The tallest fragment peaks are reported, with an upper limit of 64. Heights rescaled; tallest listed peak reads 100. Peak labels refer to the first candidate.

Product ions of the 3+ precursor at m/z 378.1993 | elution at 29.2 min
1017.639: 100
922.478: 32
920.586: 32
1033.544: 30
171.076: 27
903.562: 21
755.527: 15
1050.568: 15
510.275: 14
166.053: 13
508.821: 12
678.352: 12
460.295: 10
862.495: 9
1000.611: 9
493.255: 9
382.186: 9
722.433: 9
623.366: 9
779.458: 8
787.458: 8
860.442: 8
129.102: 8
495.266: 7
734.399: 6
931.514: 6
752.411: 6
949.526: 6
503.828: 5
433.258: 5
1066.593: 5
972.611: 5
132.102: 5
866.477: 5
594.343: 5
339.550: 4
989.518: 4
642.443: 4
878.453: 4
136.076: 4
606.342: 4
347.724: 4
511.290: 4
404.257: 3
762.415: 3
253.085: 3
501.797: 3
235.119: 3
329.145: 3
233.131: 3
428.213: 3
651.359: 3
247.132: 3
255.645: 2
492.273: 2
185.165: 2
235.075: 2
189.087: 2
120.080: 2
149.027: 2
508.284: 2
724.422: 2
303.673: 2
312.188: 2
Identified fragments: {"166.053": "y1 +M(+15.99)", "253.085": "y2 +S", "510.275": "b4", "255.645": "b4++", "623.366": "b5 +L", "312.188": "b5++", "722.433": "b6 +V", "779.458": "b7 +G", "189.087": "y2-CH4SO", "235.075": "y2-H2O", "492.273": "b4-H2O", "493.255": "b4-NH3", "247.132": "b4-NH3++", "606.342": "b5-NH3", "303.673": "b5-NH3++", "862.495": "b8-H2O", "949.526": "b9-H2O", "120.080": "imm. F"}
Proposed peptide: KPFHLVGTSM(+15.99)
Probability: 99%
Could also be: none in contention
Modifications: oxidation on M10
Molecular formula: C51H81N13O14S
Calculated monoisotopic mass: 1131.5747 Da
Error: +1.2 ppm
Bonds covered: 6 of 9
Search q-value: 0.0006
Taxon: Homo sapiens
Neutral mass: 1131.576 Da
Stretches of unproven order: K1-H4

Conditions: The sample was taken from Homo sapiens. Recorded for this sample: strain: C1R.B*07:02; material: B-lymphoblastoid cells; genotype: transfected with HLA-B*07:02; treatment: uninfected; extract: HLA class I peptides immunopurified with W6/32 antibody; fraction: pool 8. Note that the peptides were measured with no protease digestion. Data were collected on Q Exactive.